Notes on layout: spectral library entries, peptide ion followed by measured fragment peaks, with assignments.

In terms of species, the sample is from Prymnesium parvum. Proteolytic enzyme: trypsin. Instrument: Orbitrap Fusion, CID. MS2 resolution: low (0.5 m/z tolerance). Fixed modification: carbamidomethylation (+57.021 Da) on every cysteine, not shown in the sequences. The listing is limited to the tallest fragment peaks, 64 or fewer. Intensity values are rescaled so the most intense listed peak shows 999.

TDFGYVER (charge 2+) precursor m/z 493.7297
171.12 137
173.04 40
175.06 49 y1
189.10 103 a2
199.11 34 b2-H2O
201.10 41
217.13 536 b2
218.15 46
230.14 79
233.18 36
248.18 189
257.17 39
272.21 50
304.18 127 y2
329.23 45
348.18 50
364.13 216 b3
365.00 58 b3 13C
369.15 38
385.69 95 y6++
386.13 82
387.27 32
401.26 38
403.24 362 y3
404.28 78 y3 13C
421.21 108 b4
467.95 33
473.42 32
474.38 71
475.68 65
476.26 138
482.34 34
483.21 31
484.16 35
484.75 454 p-H2O++
485.31 218
487.31 70
487.85 79
488.25 78
513.31 113
514.34 71
566.32 248 y4
567.24 54 y4 13C
578.84 75
579.45 41
584.25 156 b5
585.20 44 b5 13C
587.40 39
600.30 41
601.41 32
609.75 40
610.31 90
623.36 536 y5
624.32 152 y5 13C
658.46 43
683.39 45 b6
684.19 54
759.46 31
770.42 999 y6
771.43 402 y6 13C
772.60 30
787.45 93
803.53 37
967.36 35
Conf.: 99%

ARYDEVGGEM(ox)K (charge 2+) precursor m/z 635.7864
218.98 19
230.20 38
288.19 18
294.17 74 y2
333.24 41
391.04 25
391.44 19
400.18 19
401.18 39
408.10 23
409.29 38
434.19 28
462.19 22 y4-H2O
473.18 32
480.24 73 y4
489.21 39 b4-NH3
498.26 32
506.19 343 b4
507.21 802
507.71 47
531.25 26
531.67 57
537.26 41 y5
555.31 28
572.29 108
578.23 26
582.21 19
586.39 19
592.16 27
594.18 19
594.67 19
600.34 31 y10++
601.25 57
603.85 999
604.36 358
607.35 27 a5
608.26 241
614.21 21
617.86 44
618.33 165 y6-H2O or b5-NH3
619.25 125
619.72 42
626.78 179 p-H2O++
627.20 124
670.17 50
701.38 26
704.29 41
704.78 180
705.30 30
714.15 24
734.38 49 b6
735.36 29 b6 13C
765.37 47 y7
791.33 34 b7
796.36 21
796.80 72
832.28 27
977.54 139 b9
978.28 24
978.62 38
1078.53 21
1124.50 51 b10
1125.51 21 b10 13C
1142.46 34
Conf.: 99%

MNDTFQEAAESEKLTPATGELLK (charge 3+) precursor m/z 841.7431
246.12 67 b2
361.07 160 b3
362.03 67
414.81 89 y8++
445.15 75 b4-NH3
462.17 108 b4
529.35 73
559.34 78 y5
577.37 80
591.30 68 b5-H2O
609.24 120 b5
659.85 85
660.32 86 y6
693.86 76
694.32 83 y13++
732.46 67 b13-H2O++
738.36 86
750.21 94
758.91 66 y14++
759.46 80
790.36 78
792.66 102
794.44 104
795.08 111
798.49 161
810.43 76 y8-H2O
824.44 190
826.43 91
828.53 984 y8
829.57 999 y16++
830.52 752
831.37 176
833.47 270
893.96 83
894.47 152 y17++
894.95 273
929.56 125 y9
930.73 80 y9 13C
931.39 75
950.02 147
950.52 67
958.48 399 y18++
959.04 324
1020.73 181
1021.55 111
1031.47 85
1032.02 368 y19++
1032.50 589
1033.03 86
1042.58 74 y10
1043.53 70
1082.60 266
1083.06 466
1083.61 88
1131.05 110
1131.62 86
1139.54 133 y21++
1140.08 367
1140.59 957
1141.11 218
1157.02 89
1188.66 69
1197.08 170 y22++
1197.69 531
Conf.: 99%

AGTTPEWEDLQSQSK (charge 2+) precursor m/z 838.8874
285.20 24
295.13 29
307.04 26
313.21 168 b4-H2O
330.99 35
362.20 25 y3
364.14 60
435.22 32
449.17 146 y4
503.90 35
504.35 35
521.25 24
539.33 39 b6-H2O
557.24 69 b6
560.33 20 y5-NH3
574.25 46
575.30 146
577.32 82 y5
646.22 32
663.23 20
664.69 26
673.84 572 y11++
674.46 44
690.35 66 y6
707.25 39
724.40 155 y12++
724.83 39
725.32 195 b7-H2O
725.89 24
743.23 22 b7
743.90 24
756.91 25
766.01 53
798.39 34
799.41 28
803.24 22
805.42 148 y7
807.93 57
810.45 21
812.15 41
820.42 175
820.95 161
829.39 54
829.94 348 p-H2O++
830.50 22
854.42 32 b8-H2O
859.39 33
860.55 39
861.45 28
934.51 193 y8
987.42 46 b9
1061.49 22
1100.33 21
1100.67 20 b10
1105.52 25
1120.60 176 y9
1210.54 49 b11-H2O
1228.62 91 b11
1233.70 19
1234.70 27
1249.57 49 y10
1346.66 999 y11
1443.61 25 b13
1447.69 24 y12
Conf.: 99%